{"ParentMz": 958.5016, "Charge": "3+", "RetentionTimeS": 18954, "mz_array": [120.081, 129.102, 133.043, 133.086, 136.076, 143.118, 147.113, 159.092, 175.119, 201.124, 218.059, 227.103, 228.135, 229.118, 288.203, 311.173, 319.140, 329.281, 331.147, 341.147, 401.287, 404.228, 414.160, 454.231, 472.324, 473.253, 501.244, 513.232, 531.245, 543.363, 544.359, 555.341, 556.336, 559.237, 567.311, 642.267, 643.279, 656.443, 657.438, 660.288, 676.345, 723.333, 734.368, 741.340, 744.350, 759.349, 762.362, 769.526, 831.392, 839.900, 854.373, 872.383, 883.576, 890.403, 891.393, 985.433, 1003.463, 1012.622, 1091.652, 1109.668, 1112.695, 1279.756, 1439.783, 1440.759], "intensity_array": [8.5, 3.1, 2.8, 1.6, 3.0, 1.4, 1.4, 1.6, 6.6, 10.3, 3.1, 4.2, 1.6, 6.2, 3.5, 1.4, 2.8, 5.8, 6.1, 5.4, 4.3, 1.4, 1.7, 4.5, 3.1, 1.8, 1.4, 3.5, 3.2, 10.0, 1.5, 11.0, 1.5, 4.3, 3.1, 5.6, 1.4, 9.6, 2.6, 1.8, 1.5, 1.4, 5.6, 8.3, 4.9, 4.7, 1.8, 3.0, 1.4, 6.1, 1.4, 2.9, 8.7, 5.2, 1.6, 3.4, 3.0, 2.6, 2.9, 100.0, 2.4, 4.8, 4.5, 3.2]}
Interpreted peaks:
y(1) +R	175.12
y(2) +L	288.20
y(3) +L	401.29
y(4) +A	472.32
y(5) +A	543.36
y(6) +I	656.44
y(7) +L	769.53
y(8) +N	883.58
y(9) +E	1012.62
y(10) +P	1109.67
y(10)(2+)	555.34
y(12) +GI	1279.76
y(13) +C[Carbamidomethyl]	1439.78
b(2) +DI	229.12
b(6)	559.24
b(7) +T	660.29
b(8) +V	759.35
b(9) +M	890.40
b(10) +I	1003.46
y(10)-18	1091.65
b(7)-18	642.27
b(8)-18	741.34
b(9)-18	872.38
a(2)	201.12
a(6)	531.25
int. C[Carbamidomethyl]G	218.06
int. PE	227.10
int. NL	228.14
int. GGFG	319.14
int. GLC[Carbamidomethyl]	331.15
int. PEN	341.15
int. IPEN	454.23
int. PENLI	567.31
immonium F	120.08
immonium C(cam)	133.04
Likeliest peptide: DISDGATVMIGGFGLC[Carbamidomethyl]GIPENLIAALLR (confidence 99%)
Elemental formula: C126H209N33O39S2
Calculated monoisotopic mass: 2872.4827 Da
Mass error: +0.1 ppm
Matched intensity: 79%
Cleavages seen: 18 of 27
Precursor neutral mass: 2872.483 Da

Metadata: Sample species: Homo sapiens. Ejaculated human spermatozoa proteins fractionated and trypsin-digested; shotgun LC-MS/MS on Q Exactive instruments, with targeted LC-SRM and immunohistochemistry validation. The sample: material: ejaculated spermatozoa. Digestion was done with trypsin. Method used for fragmentation: HCD.